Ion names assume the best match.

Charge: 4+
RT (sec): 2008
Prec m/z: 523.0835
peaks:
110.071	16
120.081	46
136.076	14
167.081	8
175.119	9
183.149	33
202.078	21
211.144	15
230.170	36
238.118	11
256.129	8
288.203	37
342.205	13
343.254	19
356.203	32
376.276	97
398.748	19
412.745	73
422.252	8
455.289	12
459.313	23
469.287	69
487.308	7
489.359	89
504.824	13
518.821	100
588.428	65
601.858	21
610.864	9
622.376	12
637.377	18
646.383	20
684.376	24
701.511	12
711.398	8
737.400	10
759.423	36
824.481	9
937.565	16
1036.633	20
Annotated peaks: 110.071 -> imm. H, 183.149 -> internal-PI-CO, 211.144 -> internal-PI, 230.170 -> tag ion, 238.118 -> internal-PSA-H2O, 256.129 -> internal-PSA, 356.203 -> b4 2+, 376.276 -> y1, 412.745 -> b5 2+, 459.313 -> internal-K[TMT6plex]E-CO, 469.287 -> b6 2+, 487.308 -> internal-K[TMT6plex]E, 489.359 -> y2, 518.821 -> b7 2+, 588.428 -> y3, 601.858 -> b9-H2O 2+, 610.864 -> b9 2+, 637.377 -> b10-H2O 2+, 646.383 -> b10 2+, 701.511 -> y4, 711.398 -> b4, 824.481 -> b5, 937.565 -> b6, 1036.633 -> b7
Call: SK[TMT6plex]EHLIVPSAPIVLK[TMT6plex]
Probability: 99%
Modified residues: a TMT 6/10/11-plex tag on K2 and a TMT 6/10/11-plex tag on K15
Monoisotopic mass: 2088.3076 Da
Precursor error: -1.3 ppm
Backbone bonds with an ion: 10 of 14
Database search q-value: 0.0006
Order not shown by the fragments: S1-H4, P8-S9

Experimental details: Origin (species): Chryseobacterium sp. P567. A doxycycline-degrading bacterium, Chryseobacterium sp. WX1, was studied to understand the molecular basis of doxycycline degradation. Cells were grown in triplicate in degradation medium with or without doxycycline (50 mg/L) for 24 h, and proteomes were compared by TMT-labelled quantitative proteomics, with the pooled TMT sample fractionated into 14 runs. Sample conditions: strain: WX1; material: cells; time: 24 h; medium: doxycycline degradation medium. Proteins were digested with trypsin. Instrument: Orbitrap Exploris 480, HCD.